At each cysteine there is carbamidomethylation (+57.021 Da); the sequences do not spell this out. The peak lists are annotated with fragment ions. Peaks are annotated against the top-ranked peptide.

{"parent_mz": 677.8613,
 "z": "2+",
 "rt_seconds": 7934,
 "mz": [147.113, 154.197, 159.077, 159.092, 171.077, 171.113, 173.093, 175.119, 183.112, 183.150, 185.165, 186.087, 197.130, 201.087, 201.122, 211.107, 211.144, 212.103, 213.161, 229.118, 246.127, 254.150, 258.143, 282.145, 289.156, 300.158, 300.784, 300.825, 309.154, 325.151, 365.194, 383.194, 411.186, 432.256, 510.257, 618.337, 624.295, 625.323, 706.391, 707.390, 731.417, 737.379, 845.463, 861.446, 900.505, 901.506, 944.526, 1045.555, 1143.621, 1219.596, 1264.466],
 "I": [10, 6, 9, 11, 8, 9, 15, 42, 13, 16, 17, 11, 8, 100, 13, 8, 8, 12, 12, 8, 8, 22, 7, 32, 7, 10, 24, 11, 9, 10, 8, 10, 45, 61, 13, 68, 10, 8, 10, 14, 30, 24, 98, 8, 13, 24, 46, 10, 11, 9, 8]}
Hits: unassigned

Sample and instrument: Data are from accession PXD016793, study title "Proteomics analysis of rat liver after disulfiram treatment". The sample was prepared from Rattus norvegicus. The study asks how long-term dietary disulfiram changes the liver proteome in relation to its anti-obesity effects. Male Sprague-Dawley rats were fed standard diet alone or supplemented with a low or high dose of disulfiram for 12 weeks (8 per group). Livers were analysed by label-free proteomics. Recorded for this sample: strain: Sprague-Dawley; material: liver; treatment: none (standard diet alone); dose: 0 mg/kg body weight; medium: standard diet; time: 12 weeks. Proteins were digested with trypsin. Instrument and fragmentation method: Q Exactive, HCD.